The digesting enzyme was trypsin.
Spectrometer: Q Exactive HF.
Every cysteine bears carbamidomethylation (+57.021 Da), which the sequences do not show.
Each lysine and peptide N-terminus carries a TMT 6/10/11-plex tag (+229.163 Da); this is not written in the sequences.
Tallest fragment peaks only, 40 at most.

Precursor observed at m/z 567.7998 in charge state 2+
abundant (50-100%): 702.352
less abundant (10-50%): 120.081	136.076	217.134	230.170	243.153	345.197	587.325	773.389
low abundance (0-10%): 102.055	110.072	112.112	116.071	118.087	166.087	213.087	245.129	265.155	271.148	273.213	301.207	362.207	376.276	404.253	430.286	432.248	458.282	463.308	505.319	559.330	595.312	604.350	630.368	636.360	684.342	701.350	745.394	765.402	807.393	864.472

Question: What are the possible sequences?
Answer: DLEDAPFV - 0.99

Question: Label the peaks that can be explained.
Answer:
ion	m/z
imm(E)	102.055
y1	118.087
imm(F)	120.081
int PF-CO	217.134
whole tag	230.170
int PF	245.129
y2	265.155
b1	345.197
y3	362.207
a2	430.286
b2	458.282
a3	559.330
b3	587.325
b4-H2O	684.342
b4	702.352
a5	745.394
b5	773.389

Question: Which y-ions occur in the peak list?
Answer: y1, y2 and y3.

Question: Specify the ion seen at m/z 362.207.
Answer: m/z: 362.207 | Ion: y3 | Description: the last 3 residues (PFV), charge 1+

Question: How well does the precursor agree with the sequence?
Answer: Error +3.8 ppm vs. calculated m/z 567.7976.

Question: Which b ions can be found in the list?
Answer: b1, b2, b3, b4 and b5.